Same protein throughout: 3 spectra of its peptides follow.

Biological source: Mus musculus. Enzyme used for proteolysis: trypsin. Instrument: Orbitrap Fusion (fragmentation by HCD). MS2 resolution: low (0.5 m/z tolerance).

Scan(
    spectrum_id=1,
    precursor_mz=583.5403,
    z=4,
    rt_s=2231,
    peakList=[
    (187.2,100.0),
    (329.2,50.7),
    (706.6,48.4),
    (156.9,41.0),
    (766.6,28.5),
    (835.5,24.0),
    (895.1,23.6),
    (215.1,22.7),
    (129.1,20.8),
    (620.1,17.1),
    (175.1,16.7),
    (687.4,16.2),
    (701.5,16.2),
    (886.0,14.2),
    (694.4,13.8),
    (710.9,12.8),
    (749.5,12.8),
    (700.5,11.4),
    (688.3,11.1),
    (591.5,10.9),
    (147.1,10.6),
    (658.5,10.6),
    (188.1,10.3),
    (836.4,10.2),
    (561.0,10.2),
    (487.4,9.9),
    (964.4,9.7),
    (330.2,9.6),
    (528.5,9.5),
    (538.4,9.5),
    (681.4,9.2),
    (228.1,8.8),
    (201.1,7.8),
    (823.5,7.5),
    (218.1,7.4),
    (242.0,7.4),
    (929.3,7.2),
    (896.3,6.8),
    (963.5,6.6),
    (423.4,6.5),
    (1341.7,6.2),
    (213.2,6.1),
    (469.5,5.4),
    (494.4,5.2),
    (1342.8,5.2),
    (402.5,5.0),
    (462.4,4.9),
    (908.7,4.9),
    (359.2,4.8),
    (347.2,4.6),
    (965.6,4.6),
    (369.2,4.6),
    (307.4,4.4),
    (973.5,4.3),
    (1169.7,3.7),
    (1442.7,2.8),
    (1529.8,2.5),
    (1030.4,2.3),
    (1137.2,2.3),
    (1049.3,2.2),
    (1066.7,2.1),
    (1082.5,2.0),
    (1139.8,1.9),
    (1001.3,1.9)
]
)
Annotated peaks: y1 +R = 175.1 | y3 +PG = 329.2 | y8^2 = 462.4 | y13^2 = 749.5 | y14^3 +D = 538.4 | y15^2 +G = 835.5 | y16^2 +T = 886.0 | y17^2 +S = 929.3 | y17^3 = 620.1 | y18^3 +D = 658.5 | y19^2 +S = 1030.4 | y19^3 = 687.4 | y20^3 +G = 706.6 | b2 +TL = 215.1 | b4 +GS = 359.2 | b6 +DS = 561.0 | y1-18 = 156.9 | a2 = 187.2
Call: TLGSDSTGDTSEKELLRPDPGR [99%]

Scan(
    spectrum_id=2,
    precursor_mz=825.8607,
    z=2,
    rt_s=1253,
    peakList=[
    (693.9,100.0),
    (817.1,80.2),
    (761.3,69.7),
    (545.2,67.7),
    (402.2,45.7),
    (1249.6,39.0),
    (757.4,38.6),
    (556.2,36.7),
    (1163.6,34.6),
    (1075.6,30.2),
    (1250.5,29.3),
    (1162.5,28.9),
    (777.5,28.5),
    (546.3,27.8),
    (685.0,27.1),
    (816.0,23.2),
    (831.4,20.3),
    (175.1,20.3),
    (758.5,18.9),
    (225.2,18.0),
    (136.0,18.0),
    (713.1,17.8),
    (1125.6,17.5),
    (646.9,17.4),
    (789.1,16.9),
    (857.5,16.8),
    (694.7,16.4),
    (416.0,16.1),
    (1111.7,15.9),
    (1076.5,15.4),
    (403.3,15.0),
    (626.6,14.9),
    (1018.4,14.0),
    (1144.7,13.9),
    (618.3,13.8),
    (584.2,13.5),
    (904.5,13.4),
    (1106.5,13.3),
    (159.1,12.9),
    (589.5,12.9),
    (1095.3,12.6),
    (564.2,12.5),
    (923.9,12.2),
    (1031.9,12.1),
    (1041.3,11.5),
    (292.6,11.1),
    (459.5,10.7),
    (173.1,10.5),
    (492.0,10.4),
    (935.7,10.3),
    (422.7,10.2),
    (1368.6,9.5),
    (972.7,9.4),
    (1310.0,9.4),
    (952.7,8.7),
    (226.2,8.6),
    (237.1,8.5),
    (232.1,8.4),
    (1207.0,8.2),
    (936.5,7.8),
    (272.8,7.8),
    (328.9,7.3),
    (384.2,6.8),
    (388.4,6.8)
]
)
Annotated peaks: y1 +R = 175.1 | y5 = 545.2 | y7 +PD = 757.4 | y8 +F = 904.5 | y10 +GG = 1018.4 | y11 +G = 1075.6 | y12 +S = 1162.5 | y13 +S = 1249.6 | y14^2 +H = 693.9 | b3 +TYH = 402.2 | b11 = 1106.5 | b12 +G = 1163.6 | y14-18 = 1368.6 | y14-18^2 = 685.0 | b3-18 = 384.2 | a2 = 237.1 | prec-18^2 = 817.1 | imm Y = 136.0 | b3 isotope = 403.3 | y5 isotope = 546.3 | y7 isotope = 758.5 | y11 isotope = 1076.5 | y13 isotope = 1250.5
Call: TYHSSGGGFPDGPESR [99%]

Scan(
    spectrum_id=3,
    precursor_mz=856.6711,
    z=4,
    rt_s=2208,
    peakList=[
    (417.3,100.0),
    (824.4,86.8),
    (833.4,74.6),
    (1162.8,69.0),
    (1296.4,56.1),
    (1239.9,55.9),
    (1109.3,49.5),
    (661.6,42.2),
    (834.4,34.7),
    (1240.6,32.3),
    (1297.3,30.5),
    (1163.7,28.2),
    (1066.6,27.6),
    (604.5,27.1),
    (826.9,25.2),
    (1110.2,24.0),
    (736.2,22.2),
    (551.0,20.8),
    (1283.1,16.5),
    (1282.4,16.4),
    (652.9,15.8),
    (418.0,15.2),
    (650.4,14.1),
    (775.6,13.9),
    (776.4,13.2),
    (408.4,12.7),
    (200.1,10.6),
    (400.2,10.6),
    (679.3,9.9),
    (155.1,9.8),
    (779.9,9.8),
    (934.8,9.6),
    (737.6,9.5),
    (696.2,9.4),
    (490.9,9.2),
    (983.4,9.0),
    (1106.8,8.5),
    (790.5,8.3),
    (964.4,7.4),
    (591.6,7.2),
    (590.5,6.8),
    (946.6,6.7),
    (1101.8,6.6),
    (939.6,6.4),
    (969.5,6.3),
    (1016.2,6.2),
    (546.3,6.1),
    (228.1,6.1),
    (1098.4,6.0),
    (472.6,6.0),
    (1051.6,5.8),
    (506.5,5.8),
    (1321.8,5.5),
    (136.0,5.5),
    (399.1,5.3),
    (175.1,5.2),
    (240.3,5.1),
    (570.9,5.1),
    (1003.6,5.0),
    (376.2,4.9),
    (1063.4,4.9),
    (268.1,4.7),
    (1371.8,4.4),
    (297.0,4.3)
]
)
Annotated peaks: y1 +R = 175.1 | y6 = 679.3 | y7 +G = 736.2 | y8 +P = 833.4 | y8^2 = 417.3 | y9 +I = 946.6 | y10 +G = 1003.6 | y11^2 +P = 551.0 | y15^2 = 779.9 | y21^2 = 1109.3 | y29^3 = 1066.6 | b2 +NL = 228.1 | b10^2 = 604.5 | b11^2 +P = 652.9 | b20^2 = 1162.8 | b20^3 = 775.6 | b22^2 +PG = 1239.9 | b22^3 = 826.9 | b23^2 +I = 1296.4 | y20-18^2 = 1051.6 | a2 = 200.1 | imm Y = 136.0 | y8 isotope = 834.4
Call: NLSYHVHKEVPGADRYQEAEPGIPGSTTSQR [99%]

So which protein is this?
Splicing regulator ARVCF (Arvcf, P98203).

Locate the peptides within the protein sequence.
TYHSSGGGFPDGPESR (183-198), NLSYHVHKEVPGADRYQEAEPGIPGSTTSQR (579-609), TLGSDSTGDTSEKELLRPDPGR (911-932).

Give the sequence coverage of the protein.
Together they cover 69 out of 962 residues (7%).